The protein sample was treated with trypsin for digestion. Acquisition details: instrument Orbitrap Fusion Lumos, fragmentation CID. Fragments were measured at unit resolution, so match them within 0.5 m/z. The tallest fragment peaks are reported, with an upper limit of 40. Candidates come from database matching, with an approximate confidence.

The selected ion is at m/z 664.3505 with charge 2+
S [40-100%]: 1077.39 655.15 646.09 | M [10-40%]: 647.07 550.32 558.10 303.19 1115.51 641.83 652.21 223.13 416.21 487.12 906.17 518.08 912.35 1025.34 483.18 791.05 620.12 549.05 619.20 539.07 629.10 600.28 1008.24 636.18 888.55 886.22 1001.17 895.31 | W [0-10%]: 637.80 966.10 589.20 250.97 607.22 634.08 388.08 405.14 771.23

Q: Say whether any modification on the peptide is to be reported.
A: No modification to report.

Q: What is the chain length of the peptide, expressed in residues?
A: Length: 13 residues.

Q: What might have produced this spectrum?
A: VINDDNGLAIGAR
Posterior probability: 99%

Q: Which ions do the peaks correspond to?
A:
303.19 y3
416.21 y4
487.12 y5
539.07 b5-H2O
558.10 y11(2+)
600.28 y6
655.15 precursor-H2O(2+)
771.23 y8
895.31 b9-NH3
912.35 b9
1025.34 b10
1115.51 y11